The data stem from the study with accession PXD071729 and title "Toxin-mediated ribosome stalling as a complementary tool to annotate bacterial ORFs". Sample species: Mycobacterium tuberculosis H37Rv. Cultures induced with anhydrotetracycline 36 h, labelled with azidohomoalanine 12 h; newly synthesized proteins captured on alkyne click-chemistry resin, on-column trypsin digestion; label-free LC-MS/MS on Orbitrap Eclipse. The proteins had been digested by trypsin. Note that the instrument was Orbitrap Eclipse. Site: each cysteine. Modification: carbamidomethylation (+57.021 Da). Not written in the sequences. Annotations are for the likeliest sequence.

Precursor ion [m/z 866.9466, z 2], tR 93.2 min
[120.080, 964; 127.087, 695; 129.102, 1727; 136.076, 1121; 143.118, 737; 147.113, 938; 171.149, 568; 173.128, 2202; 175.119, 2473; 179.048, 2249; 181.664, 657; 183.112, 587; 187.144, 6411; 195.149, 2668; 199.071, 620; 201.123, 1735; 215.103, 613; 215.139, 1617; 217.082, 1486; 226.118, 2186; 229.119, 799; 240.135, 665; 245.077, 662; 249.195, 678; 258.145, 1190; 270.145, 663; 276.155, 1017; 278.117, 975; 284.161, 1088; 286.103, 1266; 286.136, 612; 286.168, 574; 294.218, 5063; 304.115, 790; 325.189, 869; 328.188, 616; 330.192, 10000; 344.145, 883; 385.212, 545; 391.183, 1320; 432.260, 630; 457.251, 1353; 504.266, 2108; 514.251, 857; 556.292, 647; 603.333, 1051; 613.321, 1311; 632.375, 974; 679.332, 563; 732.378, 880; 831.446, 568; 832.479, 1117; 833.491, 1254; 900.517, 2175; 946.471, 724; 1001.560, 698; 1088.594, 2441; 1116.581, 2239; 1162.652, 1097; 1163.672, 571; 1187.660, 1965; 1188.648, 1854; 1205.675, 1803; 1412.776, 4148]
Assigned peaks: {"147.113": "y1", "276.155": "y2", "391.183": "y3", "504.266": "y4", "603.333": "y5", "732.378": "y6", "831.446": "y7", "946.471": "y8", "1116.581": "y10", "215.139": "b2", "129.102": "y1-H2O", "258.145": "y2-H2O", "284.161": "b3-H2O", "187.144": "a2", "286.103": "internal SES-H2O", "304.115": "internal SES", "328.188": "internal LDV", "344.145": "internal DVE"}
Sequence: TLSESVGLDVEVIDEK
Confidence: 0.99
Lower-ranked matches: none found
Modifications: none; Monoisotopic mass: 1731.8778 Da; Share of listed intensity explained: 28%; Bonds covered: 10 of 15; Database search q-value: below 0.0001; Protein: Probable cytosol aminopeptidase (pepA, P9WHT3)